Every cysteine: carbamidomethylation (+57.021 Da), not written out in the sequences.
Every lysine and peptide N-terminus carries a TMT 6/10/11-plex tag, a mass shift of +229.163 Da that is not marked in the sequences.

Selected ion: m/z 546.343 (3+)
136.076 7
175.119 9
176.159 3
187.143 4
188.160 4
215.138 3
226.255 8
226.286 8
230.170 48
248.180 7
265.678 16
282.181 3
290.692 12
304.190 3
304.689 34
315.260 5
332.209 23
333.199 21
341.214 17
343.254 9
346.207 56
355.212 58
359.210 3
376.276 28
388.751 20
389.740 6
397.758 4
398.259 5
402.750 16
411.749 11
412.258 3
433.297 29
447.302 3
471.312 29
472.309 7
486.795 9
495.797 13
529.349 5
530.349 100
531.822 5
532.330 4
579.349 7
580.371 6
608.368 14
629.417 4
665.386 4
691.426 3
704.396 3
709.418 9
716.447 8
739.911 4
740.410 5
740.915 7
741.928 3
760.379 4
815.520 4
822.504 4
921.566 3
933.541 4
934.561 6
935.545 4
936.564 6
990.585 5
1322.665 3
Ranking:
#1 LQHTLVSVPGK 0.99
Mods: only the fixed ones; Intensity explained: 65%; Protein match: Kelch repeat and BTB domain-containing protein 4 (KBTBD4, Q9NVX7); Location: 335-345; Taxon: Homo sapiens; Observed mass: 1636.007 Da; Residues the ladder does not order: none
Marked peaks: {"y1": 376.276, "y2": 433.297, "y3": 530.349, "y3++": 265.678, "y4": 629.417, "y5": 716.447, "y6": 815.520, "b1": 343.254, "b2": 471.312, "b3": 608.368, "b3++": 304.689, "b4": 709.418, "b4++": 355.212, "b5": 822.504, "b6": 921.566, "b4-H2O++": 346.207, "b5-H2O++": 402.750, "b7-H2O": 990.585, "b7-H2O++": 495.797, "a1": 315.260, "a3": 580.371, "internal TL-CO": 187.143, "internal TL": 215.138, "whole tag": 230.170}

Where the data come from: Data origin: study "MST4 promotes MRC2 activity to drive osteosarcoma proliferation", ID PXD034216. The sample was taken from Homo sapiens. Recorded for this sample: strain: SaOS-2; material: osteosarcoma cells; tmt mix: MST4 overexpression and empty vector control, three replicates each. Cleaved with trypsin. Data were collected with HCD fragmentation on Orbitrap Fusion.